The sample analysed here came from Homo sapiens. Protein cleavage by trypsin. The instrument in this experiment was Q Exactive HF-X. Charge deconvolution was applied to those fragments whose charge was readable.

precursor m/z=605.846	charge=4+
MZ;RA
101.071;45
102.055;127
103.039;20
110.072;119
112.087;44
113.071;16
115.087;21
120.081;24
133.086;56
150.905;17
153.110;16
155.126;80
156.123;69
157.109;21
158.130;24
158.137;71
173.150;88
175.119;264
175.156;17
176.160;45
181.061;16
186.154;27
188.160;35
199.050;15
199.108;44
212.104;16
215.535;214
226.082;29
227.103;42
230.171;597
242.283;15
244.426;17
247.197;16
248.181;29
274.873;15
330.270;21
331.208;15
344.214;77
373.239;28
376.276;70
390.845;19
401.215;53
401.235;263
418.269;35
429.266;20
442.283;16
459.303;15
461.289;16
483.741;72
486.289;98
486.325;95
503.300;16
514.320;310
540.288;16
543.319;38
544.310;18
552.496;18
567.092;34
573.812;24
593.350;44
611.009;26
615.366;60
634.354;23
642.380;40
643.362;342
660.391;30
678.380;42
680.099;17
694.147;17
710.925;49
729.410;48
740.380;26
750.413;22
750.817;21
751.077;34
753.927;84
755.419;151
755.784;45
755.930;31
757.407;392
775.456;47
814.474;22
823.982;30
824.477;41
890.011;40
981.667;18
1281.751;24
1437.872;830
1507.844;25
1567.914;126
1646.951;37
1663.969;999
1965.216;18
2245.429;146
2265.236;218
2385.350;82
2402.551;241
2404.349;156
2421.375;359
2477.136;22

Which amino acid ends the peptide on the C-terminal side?
R (arginine).

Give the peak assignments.
y(11) (1663.97) | y(9) (1437.87) | intact tag (230.17) | b(5) (757.41) | b(4) (643.36) | b(3) (514.32) | y(1) (175.12) | b(2) (401.24) | immonium E (102.06) | immonium H (110.07) | a(3) (486.33) | b(1) (344.21) | a(4) (615.37) | y(3) (401.22) | y(9)-NH3(2+) (710.93) | a(5) (729.41) | int. PE-CO (199.11) | immonium R-NH3 (112.09) | int. PE (227.10) | y(11)-NH3(2+) M+1 (824.48) | y(11)-NH3 (1646.95) | y(6)(3+) (418.27) | y(11)-NH3(2+) (823.98) | a(2) (373.24) | b(5)-NH3 (740.38) | y(1)-H2O (157.11) | int. NP (212.10)

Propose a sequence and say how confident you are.
(tmt)-NGLENPEGGAHK(tmt)K(tmt)PER (secure, 99%)

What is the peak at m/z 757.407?
Peak m/z 757.407 -> b(5): the first 5 residues (NGLEN), charge 1+.

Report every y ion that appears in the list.
y1, y3, y6, y9 and y11.

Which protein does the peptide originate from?
DNA-binding protein RFX5 (RFX5, P48382), residues 268 to 283.

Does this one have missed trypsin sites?
No cut occurred after K12, so the count is 1.